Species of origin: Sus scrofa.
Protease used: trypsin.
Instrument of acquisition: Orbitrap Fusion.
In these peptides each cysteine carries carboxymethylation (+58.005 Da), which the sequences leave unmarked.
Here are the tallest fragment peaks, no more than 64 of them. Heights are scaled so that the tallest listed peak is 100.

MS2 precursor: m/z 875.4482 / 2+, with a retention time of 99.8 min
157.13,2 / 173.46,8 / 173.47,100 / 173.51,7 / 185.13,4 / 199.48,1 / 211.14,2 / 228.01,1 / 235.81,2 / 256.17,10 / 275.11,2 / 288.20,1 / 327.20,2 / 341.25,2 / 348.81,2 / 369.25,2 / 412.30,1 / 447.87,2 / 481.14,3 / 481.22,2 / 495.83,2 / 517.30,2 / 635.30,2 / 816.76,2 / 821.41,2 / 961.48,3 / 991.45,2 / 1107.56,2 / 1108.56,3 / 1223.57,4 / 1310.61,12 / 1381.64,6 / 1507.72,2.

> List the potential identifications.
LAALASDFSEDILQEK (firm, 99%)

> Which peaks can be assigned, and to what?
y4 (517.30), y8 (961.48), y9 (1108.56), y10 (1223.57), y11 (1310.61), y12 (1381.64), b2 (185.13), b3 (256.17), b4 (369.25), a2 (157.13), a4 (341.25), internal-AALA (327.20)

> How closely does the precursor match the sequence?
The expected m/z is 875.4489, making the error -0.8 ppm.